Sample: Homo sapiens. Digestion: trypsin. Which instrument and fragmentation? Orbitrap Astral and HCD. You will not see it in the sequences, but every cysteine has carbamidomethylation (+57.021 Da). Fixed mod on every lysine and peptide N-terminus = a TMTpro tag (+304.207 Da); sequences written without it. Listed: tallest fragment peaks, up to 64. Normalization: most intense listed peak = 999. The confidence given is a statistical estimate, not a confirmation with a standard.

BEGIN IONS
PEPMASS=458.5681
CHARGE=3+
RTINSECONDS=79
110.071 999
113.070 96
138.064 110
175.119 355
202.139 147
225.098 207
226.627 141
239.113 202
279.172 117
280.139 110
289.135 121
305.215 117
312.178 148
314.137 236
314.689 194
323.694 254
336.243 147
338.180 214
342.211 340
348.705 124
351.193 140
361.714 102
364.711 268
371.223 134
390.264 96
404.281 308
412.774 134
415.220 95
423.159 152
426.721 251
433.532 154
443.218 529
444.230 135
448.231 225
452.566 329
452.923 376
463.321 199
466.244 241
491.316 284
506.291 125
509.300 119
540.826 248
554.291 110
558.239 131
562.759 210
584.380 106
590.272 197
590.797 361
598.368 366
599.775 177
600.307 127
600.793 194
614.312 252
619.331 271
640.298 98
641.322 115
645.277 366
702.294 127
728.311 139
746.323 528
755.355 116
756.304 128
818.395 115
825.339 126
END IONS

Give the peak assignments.
175.119 y1, 312.178 y2, 443.218 y3, 558.239 y4, 645.277 y5, 746.323 y6, 404.281 b1, 491.316 b2, 314.689 b3(2+), 466.244 b6(2+), 314.137 y5-H2O(2+), 728.311 y6-H2O, 463.321 a2, 452.566 precursor-H2O(3+), 110.071 imm H, 305.215 whole tag

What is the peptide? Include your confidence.
* VSHTSDMHR: 0.99